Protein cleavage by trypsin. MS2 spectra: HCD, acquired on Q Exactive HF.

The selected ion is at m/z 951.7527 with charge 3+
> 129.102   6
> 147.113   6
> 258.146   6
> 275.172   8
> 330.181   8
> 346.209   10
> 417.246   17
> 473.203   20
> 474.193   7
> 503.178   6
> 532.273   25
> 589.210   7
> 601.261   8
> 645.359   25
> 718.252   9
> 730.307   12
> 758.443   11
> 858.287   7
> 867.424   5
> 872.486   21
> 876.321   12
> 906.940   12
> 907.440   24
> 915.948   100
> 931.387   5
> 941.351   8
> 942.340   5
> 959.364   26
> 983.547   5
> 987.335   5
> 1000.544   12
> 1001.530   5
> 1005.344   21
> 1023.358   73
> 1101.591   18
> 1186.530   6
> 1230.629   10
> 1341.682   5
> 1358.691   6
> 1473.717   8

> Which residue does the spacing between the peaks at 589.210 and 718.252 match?
The residue mass of glutamate (E) is 129.043, which matches the gap of 129.042.

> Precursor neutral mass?
From (m/z − 1.00728) × 3 we get 2852.236 Da.

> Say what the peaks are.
{"129.102": "y1-H2O", "147.113": "y1", "258.146": "y2-NH3", "275.172": "y2", "346.209": "y3", "417.246": "y4", "473.203": "int PPYD", "503.178": "b9-H2O 2+", "532.273": "y5", "589.210": "b5", "601.261": "int PPYDQ", "645.359": "y6", "718.252": "b6", "730.307": "int PPYDQE", "758.443": "y7", "867.424": "y15 2+", "872.486": "y8", "876.321": "b8", "906.940": "y16-H2O 2+", "907.440": "y16-NH3 2+", "915.948": "y16 2+", "959.364": "b9-CH4SO", "1000.544": "y9", "1005.344": "b9-H2O", "1023.358": "b9", "1101.591": "y10", "1230.629": "y11", "1358.691": "y12", "1473.717": "y13"}

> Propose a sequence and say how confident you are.
KDDDDEGTM[Oxidation]PPYDQETQNLIDAAQK, 99%

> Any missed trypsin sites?
1, on the C-terminal side of K1.

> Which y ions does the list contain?
y1, y2, y3, y4, y5, y6, y7, y8, y9, y10, y11, y12, y13, y15 and y16.